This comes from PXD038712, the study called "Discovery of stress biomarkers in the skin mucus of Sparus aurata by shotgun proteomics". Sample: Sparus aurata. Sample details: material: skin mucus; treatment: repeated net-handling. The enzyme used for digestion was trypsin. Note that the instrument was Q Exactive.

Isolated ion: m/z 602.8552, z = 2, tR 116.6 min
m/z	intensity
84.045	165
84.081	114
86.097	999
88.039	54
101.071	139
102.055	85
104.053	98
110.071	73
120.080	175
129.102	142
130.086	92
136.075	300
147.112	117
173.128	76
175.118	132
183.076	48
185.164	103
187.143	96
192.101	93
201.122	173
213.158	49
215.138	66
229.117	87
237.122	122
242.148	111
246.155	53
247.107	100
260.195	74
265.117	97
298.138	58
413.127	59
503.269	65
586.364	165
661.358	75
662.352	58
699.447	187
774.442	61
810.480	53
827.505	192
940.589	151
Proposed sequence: YTLQINLLAR - 65%; YTLQINILAR - 30%
These differ only by I and L, which have the same mass.
Measured neutral mass: 1203.696 Da
Peak labels for the first candidate:
| m/z | ion |
|---|---|
| 84.045 | immonium Q-NH3 |
| 86.097 | immonium L/I |
| 101.071 | immonium Q |
| 136.075 | immonium Y |
| 175.118 | y1 |
| 187.143 | TL-CO internal |
| 215.138 | TL internal |
| 237.122 | a2 |
| 242.148 | LQ internal |
| 246.155 | y2 |
| 247.107 | b2-H2O |
| 265.117 | b2 |
| 586.364 | y5 |
| 699.447 | y6 |
| 810.480 | y7-NH3 |
| 827.505 | y7 |
| 940.589 | y8 |